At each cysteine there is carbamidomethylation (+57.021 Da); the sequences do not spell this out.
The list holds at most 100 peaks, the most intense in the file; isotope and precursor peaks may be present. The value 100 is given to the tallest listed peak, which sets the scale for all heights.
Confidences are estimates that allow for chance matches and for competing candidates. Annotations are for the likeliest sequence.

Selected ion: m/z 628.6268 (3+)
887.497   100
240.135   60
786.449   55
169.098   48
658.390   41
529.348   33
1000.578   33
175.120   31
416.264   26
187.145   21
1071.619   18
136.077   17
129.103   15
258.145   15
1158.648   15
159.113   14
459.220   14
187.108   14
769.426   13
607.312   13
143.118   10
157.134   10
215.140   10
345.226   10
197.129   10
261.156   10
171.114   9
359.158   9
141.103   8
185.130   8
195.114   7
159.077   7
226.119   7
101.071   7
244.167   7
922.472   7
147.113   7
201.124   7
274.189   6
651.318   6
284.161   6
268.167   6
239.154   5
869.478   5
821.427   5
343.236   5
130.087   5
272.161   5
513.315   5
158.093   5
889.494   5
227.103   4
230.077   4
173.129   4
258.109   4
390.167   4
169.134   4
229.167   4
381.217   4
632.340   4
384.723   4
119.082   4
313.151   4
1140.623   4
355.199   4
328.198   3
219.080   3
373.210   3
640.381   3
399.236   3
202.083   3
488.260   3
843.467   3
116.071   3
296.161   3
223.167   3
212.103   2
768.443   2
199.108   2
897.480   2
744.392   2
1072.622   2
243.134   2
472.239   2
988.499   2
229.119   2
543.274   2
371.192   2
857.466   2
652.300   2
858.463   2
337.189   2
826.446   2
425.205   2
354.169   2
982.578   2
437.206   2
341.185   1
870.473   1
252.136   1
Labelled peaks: 101.071 [imm(Q)] | 136.077 [imm(Y)] | 158.093 [y_1-17] | 175.120 [y_1] | 202.083 [a_2] | 230.077 [b_2] | 488.260 [y_4] | 651.318 [y_5] | 821.427 [y_7] | 922.472 [y_8]
First choice: DNNDIAM[+15.9949]ATTGLYQQGR [0.90]
Modified residues: oxidation on M7
Chemical formula: C76H122N24O30S
Theoretical neutral mass: 1882.8479 Da
Precursor mass error: +5.6 ppm
Share of listed intensity explained: 9%
Backbone bonds with an ion: 6 of 16
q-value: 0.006
Observed mass: 1882.859 Da
Probably mixed in: VSALTQEIAAVR (2+), giving 187.108 [b_2] | 258.145 [b_3] | 274.189 [y_2] | 345.226 [y_3] | 416.264 [y_4] | 529.348 [y_5] | 658.390 [y_6] | 786.449 [y_7] | 887.497 [y_8] | 1000.578 [y_9] | 1071.619 [y_10] | 1158.648 [y_11]

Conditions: Sample details: organism: Treponema sp. T19; material: cell pellet. Protease used: trypsin. Mass spectrometer used: Q Exactive.